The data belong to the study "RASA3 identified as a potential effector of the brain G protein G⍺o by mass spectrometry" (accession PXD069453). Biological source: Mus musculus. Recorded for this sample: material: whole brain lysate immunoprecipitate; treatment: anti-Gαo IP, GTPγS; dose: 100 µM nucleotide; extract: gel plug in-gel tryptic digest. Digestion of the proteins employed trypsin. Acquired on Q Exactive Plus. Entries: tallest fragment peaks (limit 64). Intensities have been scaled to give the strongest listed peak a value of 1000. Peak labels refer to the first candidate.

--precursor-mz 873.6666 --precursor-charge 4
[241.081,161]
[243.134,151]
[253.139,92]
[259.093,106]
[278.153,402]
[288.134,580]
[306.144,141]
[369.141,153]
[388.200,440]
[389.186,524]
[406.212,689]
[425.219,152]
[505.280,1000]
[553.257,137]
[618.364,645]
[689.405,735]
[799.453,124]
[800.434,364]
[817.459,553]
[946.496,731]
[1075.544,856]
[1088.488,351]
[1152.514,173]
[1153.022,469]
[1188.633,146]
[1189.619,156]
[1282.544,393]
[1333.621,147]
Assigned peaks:
mz,ion
505.280,y4
1075.544,y9
689.405,y6
946.496,y8
406.212,y3
618.364,y5
288.134,b3-H2O
817.459,y7
389.186,y3-NH3
1153.022,b22^2 isotope
388.200,y3-H2O
278.153,y2
800.434,y7-NH3
1088.488,b21^2
1152.514,b22^2
241.081,internal EE-H2O
243.134,internal LE
1188.633,y10
306.144,b3
259.093,internal EE
Likeliest peptide: ASFFAASDENHRPLSAASNSDQLEEQALVQMK (confidence 90%)
Calculated mass: 3490.6423 Da
Explained intensity: 87%
Bonds covered: 11 of 31
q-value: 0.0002
Taxon: Mus musculus
Measured neutral mass: 3490.637 Da
Order not fixed by the main ion series: A1-F3, F4-D21, M31-K32